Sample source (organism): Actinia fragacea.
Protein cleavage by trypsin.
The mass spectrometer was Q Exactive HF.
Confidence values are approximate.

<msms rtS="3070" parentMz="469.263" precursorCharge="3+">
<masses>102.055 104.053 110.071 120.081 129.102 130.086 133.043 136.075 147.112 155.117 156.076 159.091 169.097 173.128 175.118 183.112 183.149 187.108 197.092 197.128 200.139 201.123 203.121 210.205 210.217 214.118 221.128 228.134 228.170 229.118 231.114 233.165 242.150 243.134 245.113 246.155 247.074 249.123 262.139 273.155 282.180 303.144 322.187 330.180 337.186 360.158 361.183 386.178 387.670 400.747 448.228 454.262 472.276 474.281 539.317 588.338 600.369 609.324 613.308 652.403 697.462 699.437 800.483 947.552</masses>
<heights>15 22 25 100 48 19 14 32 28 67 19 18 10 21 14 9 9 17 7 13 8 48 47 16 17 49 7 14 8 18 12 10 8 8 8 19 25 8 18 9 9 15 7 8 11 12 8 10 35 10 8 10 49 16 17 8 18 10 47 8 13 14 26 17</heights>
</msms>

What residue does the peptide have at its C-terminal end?
Lysine [K].

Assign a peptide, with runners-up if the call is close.
1) VMDLFTVKPIDK (99%)

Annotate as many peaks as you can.
- 104.053: immonium M
- 120.081: immonium F
- 129.102: y1-H2O
- 130.086: y1-NH3
- 147.112: y1
- 203.121: a2
- 231.114: b2
- 245.113: y2-NH3
- 262.139: y2
- 360.158: int. MDL
- 400.747: y7(2+)
- 454.262: y4-H2O
- 472.276: y4
- 474.281: y8(2+)
- 588.338: y10(2+)
- 600.369: y5
- 699.437: y6
- 800.483: y7
- 947.552: y8

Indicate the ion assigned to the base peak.
The peak at m/z 120.081 belongs to immonium F, i.e. the immonium ion of phenylalanine.

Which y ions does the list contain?
y1, y2, y4, y5, y6, y7, y8 and y10.

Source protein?
transketolase (LOC116305455, A0A6P8IW28, Actinia tenebrosa), residues 535 to 546.

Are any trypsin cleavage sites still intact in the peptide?
Count: 0.